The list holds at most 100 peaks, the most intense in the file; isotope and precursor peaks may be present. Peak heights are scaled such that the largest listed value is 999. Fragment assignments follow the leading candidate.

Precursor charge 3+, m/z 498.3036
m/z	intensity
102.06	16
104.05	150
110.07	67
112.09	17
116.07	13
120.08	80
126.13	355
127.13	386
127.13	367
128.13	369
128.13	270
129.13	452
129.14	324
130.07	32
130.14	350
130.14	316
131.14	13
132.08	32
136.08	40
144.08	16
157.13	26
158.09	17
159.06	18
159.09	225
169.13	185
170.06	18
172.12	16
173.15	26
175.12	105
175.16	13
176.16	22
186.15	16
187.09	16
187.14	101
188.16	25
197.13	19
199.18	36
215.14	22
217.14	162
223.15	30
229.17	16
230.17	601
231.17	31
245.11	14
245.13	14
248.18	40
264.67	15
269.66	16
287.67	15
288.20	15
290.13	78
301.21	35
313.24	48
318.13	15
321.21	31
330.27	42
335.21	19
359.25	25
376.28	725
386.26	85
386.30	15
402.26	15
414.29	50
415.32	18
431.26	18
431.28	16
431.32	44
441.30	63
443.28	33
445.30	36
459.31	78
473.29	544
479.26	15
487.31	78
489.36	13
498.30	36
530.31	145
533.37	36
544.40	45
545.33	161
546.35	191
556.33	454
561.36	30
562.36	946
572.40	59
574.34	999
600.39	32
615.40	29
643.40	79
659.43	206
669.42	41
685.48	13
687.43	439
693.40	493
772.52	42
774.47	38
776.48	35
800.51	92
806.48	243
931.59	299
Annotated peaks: 104.05 immonium M, 126.13 reporter ion, 127.13 reporter ion, 127.13 reporter ion, 128.13 reporter ion, 128.13 reporter ion, 129.13 reporter ion, 129.14 reporter ion, 130.14 reporter ion, 130.14 reporter ion, 131.14 reporter ion, 159.09 immonium W, 187.14 int(TI-CO), 197.13 int(TI-H2O), 215.14 int(TI), 217.14 int(IM-CO), 230.17 intact tag, 231.17 intact tag isotope, 245.13 int(IM), 287.67 b3^2, 290.13 int(MW-CO), 318.13 int(MW), 335.21 b4-H2O^2, 359.25 y1-NH3, 376.28 y1, 431.32 int(K(tmt)T-CO), 441.30 int(K(tmt)T-H2O), 445.30 a2, 459.31 int(K(tmt)T), 473.29 b2, 498.30 parent^3, 545.33 y2-NH3, 546.35 a3, 556.33 b3-H2O, 562.36 y2, 572.40 int(K(tmt)TI), 574.34 b3, 659.43 a4, 669.42 b4-H2O, 685.48 int(K(tmt)TII), 687.43 b4, 693.40 y3, 772.52 a5, 800.51 b5, 806.48 y4
Candidates:
#1 DK(tmt)TIIMWK(tmt), 99%
Mods: a TMT 6/10/11-plex tag on K2 and a TMT 6/10/11-plex tag on K8
Chemical formula: C64[13C]8H119N13[15N]2O16S
Monoisotopic mass: 1491.8889 Da
Precursor error: +0.0 ppm
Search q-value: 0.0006
Protein: Small ribosomal subunit protein RACK1 (RACK1, P63244)
Location: 37-44
Protein's organism: Homo sapiens
Stretches of unproven order: D1-K2

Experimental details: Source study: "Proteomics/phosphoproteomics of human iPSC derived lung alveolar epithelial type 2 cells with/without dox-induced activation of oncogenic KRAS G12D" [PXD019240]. Taxon: Homo sapiens. Sample details: strain: iPSC line with NKX2-1 GFP and SFTPC tdTomato reporters; material: iPSC-derived alveolar epithelial type 2 cells; genotype: doxycycline-inducible KRAS G12D in AAVS1; extract: whole proteome; tmt mix: doxycycline vs vehicle. Protein cleavage by trypsin. The mass spectrometer used for acquisition was Q Exactive HF-X. The peak lists were processed by MaxQuant, which moves fragments of known charge to their 1+ m/z.